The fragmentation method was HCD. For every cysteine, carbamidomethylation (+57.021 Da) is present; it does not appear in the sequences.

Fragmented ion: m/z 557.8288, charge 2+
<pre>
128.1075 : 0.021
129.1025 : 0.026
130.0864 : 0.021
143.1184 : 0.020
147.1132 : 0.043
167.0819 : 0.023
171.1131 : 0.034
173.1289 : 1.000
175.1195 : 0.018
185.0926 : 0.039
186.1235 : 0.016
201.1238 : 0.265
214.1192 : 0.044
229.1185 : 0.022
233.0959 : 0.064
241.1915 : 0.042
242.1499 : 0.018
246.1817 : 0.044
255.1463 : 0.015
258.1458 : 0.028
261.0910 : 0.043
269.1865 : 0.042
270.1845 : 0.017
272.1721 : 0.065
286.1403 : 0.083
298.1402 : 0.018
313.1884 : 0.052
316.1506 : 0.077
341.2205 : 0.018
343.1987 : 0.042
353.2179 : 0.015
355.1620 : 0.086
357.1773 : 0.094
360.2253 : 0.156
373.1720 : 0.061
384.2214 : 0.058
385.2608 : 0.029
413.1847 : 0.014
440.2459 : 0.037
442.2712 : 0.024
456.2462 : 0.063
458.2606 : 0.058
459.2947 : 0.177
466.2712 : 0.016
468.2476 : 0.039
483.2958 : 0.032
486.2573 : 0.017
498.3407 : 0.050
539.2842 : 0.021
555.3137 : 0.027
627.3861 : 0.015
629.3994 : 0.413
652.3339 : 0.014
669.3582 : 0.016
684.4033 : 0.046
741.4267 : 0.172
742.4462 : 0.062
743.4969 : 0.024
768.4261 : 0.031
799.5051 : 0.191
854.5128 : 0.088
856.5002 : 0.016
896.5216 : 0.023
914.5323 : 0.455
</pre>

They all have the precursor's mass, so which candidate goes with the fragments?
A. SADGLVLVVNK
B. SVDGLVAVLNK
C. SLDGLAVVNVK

Answer: C
Ion matches (b and y): 4 for A, 3 for B and 11 for C.

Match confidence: secure
Interpreted peaks: y1-18 = 129.1025 | y1-17 = 130.0864 | internal-GL-28 = 143.1184 | y1 = 147.1132 | internal-GL = 171.1131 | a2 = 173.1289 | internal-VN-28 = 186.1235 | b2 = 201.1238 | internal-VN = 214.1192 | internal-LD = 229.1185 | internal-GLA = 242.1499 | y2 = 246.1817 | internal-LDG = 286.1403 | b3-18 = 298.1402 | internal-VVN = 313.1884 | b3 = 316.1506 | internal-GLAV = 341.2205 | y3-17 = 343.1987 | b4-18 = 355.1620 | internal-DGLA = 357.1773 | y3 = 360.2253 | b4 = 373.1720 | y4-17 = 442.2712 | a5 = 458.2606 | y4 = 459.2947 | b5-18 = 468.2476 | b5 = 486.2573 | b6-18 = 539.2842 | y6 = 629.3994 | y8 = 799.5051 | y9-18 = 896.5216 | y9 = 914.5323